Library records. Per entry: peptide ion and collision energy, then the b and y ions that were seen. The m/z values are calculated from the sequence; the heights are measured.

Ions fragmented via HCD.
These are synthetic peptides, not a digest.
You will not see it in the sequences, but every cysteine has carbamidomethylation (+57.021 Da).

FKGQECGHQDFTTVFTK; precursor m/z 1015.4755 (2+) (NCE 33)
147.113 <39%> <y1+>
248.160 <58%> <y2+>
276.171 <11%> <b2+>
395.229 <100%> <y3+>
494.297 <15%> <y4+>
667.783 <12%> <b11++>
696.393 <15%> <y6+>
768.830 <18%> <b13++>
843.461 <36%> <y7+>
877.894 <60%> <y15++>
891.899 <39%> <b15++>
944.404 <15%> <b8+>
958.488 <29%> <y8+>
1280.627 <19%> <y11+>
1635.722 <13%> <b14+>

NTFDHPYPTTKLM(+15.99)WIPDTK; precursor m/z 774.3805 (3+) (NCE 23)
147.113 <7%> <y1+>
216.098 <2%> <b2+>
248.160 <96%> <y2+>
460.240 <23%> <y4+>
478.193 <4%> <b4+>
510.265 <6%> <y8++>
615.252 <12%> <b5+>
708.351 <9%> <b12++>
723.887 <5%> <y12++>
759.404 <10%> <y6+>
781.869 <6%> <b13++>
853.945 <21%> <y14++>
874.909 <6%> <b14++>
906.439 <5%> <y7+>
922.474 <10%> <y15++>
931.451 <37%> <b15++>
979.977 <4%> <b16++>
979.988 <4%> <y16++>
1019.523 <2%> <y8+>
1037.491 <100%> <b17++>
1053.522 <5%> <y17++>
1088.014 <2%> <b18++>
1174.516 <2%> <b10+>

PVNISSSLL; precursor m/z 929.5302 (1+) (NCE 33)
197.128 <18%> <b2+>
245.186 <2%> <y2+>
311.171 <100%> <b3+>
332.218 <1%> <y3+>
419.250 <1%> <y4+>
424.255 <21%> <b4+>
506.282 <1%> <y5+>
511.287 <10%> <b5+>
598.320 <3%> <b6+>
685.352 <4%> <b7+>
733.409 <1%> <y7+>
798.436 <1%> <b8+>

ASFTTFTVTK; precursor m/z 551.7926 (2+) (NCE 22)
147.113 <8%> <y1+>
159.076 <38%> <b2+>
248.160 <11%> <y2+>
306.145 <7%> <b3+>
347.229 <5%> <y3+>
348.700 <1%> <y6++>
399.224 <1%> <y7++>
407.193 <18%> <b4+>
448.277 <12%> <y4+>
472.758 <83%> <y8++>
508.240 <3%> <b5+>
516.274 <10%> <y9++>
595.345 <31%> <y5+>
655.309 <2%> <b6+>
696.393 <68%> <y6+>
756.356 <1%> <b7+>
797.440 <100%> <y7+>
855.425 <1%> <b8+>
944.509 <62%> <y8+>
956.472 <3%> <b9+>
1031.541 <7%> <y9+>

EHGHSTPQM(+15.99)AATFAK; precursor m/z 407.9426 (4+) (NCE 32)
147.113 <58%> <y1+>
183.113 <4%> <y3++>
218.150 <82%> <y2+>
233.637 <2%> <y4++>
267.109 <15%> <b2+>
274.614 <4%> <b5++>
292.132 <13%> <b8+++>
324.130 <4%> <b3+>
325.138 <18%> <b6++>
341.143 <6%> <b9+++>
365.218 <46%> <y3+>
373.664 <26%> <b7++>
437.694 <100%> <b8++>
461.189 <12%> <b4+>
466.266 <79%> <y4+>
511.211 <16%> <b9++>
537.303 <48%> <y5+>
548.221 <6%> <b5+>
608.340 <34%> <y6+>
649.269 <39%> <b6+>
874.380 <9%> <b8+>

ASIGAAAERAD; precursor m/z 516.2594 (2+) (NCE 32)
134.045 <1%> <y1+>
159.076 <8%> <b2+>
205.082 <1%> <y2+>
272.160 <1%> <b3+>
281.135 <1%> <y5++>
316.654 <1%> <y6++>
329.182 <8%> <b4+>
352.172 <1%> <y7++>
361.183 <6%> <y3+>
380.683 <1%> <y8++>
400.219 <3%> <b5+>
414.222 <1%> <b9++>
437.225 <5%> <y9++>
471.256 <1%> <b6+>
480.741 <1%> <y10++>
490.226 <10%> <y4+>
542.293 <1%> <b7+>
561.263 <31%> <y5+>
632.300 <45%> <y6+>
703.337 <26%> <y7+>
760.358 <100%> <y8+>
827.437 <1%> <b9+>
873.442 <8%> <y9+>
960.474 <1%> <y10+>

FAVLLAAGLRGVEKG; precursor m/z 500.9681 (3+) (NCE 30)
204.134 <16%> <y2+>
219.113 <96%> <b2+>
318.181 <30%> <b3+>
333.177 <5%> <y3+>
408.240 <5%> <y8++>
431.265 <5%> <b4+>
443.759 <15%> <y9++>
479.277 <54%> <y10++>
489.267 <3%> <y5+>
535.819 <100%> <y11++>
544.349 <1%> <b5+>
584.864 <1%> <b12++>
592.362 <87%> <y12++>
641.896 <61%> <y13++>
645.368 <3%> <y6+>
677.414 <24%> <y14++>
758.452 <3%> <y7+>
815.473 <17%> <y8+>
886.510 <24%> <y9+>
957.548 <35%> <y10+>
1070.632 <13%> <y11+>
1183.716 <2%> <y12+>

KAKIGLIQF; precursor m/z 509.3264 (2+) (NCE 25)
166.086 <41%> <y1+>
200.139 <7%> <b2+>
294.145 <50%> <y2+>
328.234 <10%> <b3+>
362.758 <8%> <b7++>
407.229 <9%> <y3+>
426.787 <90%> <b8++>
441.318 <13%> <b4+>
498.340 <4%> <b5+>
577.334 <6%> <y5+>
611.424 <28%> <b6+>
690.419 <7%> <y6+>
724.508 <100%> <b7+>
818.513 <18%> <y7+>
852.567 <29%> <b8+>
889.551 <38%> <y8+>

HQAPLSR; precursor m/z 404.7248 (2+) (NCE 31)
175.119 <31%> <y1+>
236.648 <7%> <y4++>
266.125 <33%> <b2+>
337.162 <6%> <b3+>
472.288 <41%> <y4+>
543.325 <96%> <y5+>
671.383 <100%> <y6+>

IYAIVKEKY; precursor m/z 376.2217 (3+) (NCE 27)
182.081 <37%> <y1+>
277.155 <9%> <b2+>
284.160 <2%> <y4++>
310.176 <19%> <y2+>
333.695 <9%> <y5++>
344.723 <1%> <b6++>
348.192 <28%> <b3+>
390.237 <42%> <y6++>
425.755 <80%> <y7++>
439.219 <19%> <y3+>
461.276 <1%> <b4+>
507.287 <100%> <y8++>
567.314 <48%> <y4+>
666.382 <76%> <y5+>
688.439 <2%> <b6+>
779.466 <52%> <y6+>
850.503 <31%> <y7+>